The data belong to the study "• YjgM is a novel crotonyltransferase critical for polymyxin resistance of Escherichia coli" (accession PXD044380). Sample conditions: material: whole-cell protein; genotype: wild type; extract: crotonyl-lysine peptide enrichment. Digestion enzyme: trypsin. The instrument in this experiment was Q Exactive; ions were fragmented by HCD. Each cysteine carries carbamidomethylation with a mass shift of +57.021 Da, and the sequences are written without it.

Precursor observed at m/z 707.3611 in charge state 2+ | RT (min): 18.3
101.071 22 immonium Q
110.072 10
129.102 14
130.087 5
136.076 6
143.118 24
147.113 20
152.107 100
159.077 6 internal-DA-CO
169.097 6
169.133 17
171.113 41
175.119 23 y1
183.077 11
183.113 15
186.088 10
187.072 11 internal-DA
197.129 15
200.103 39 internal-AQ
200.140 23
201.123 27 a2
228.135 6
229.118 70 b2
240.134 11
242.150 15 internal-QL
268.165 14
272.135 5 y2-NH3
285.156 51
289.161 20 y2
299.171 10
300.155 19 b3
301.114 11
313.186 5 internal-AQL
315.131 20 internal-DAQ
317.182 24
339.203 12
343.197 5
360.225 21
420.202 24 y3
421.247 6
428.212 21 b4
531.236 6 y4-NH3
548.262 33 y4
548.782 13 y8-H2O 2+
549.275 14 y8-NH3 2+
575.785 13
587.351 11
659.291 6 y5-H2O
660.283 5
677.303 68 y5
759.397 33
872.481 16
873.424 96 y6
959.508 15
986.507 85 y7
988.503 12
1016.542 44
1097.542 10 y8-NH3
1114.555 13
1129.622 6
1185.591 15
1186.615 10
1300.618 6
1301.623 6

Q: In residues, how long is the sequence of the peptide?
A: It has 11 residues.

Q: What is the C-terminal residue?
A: R, that is, arginine.

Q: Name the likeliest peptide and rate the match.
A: LDAQLK[Crotonyl]EQMNR
Chance of being right: 0.99
Likely also present: VANLGSLGDQVNVK, 2+, precursor 707.39. Ions: y1 (147.113), b2 (171.113), b3 (285.156), y3 (360.225), y5 (587.351), y7 (759.397), y8 (872.481), y9 (959.508), y10 (1016.542), y11 (1129.622)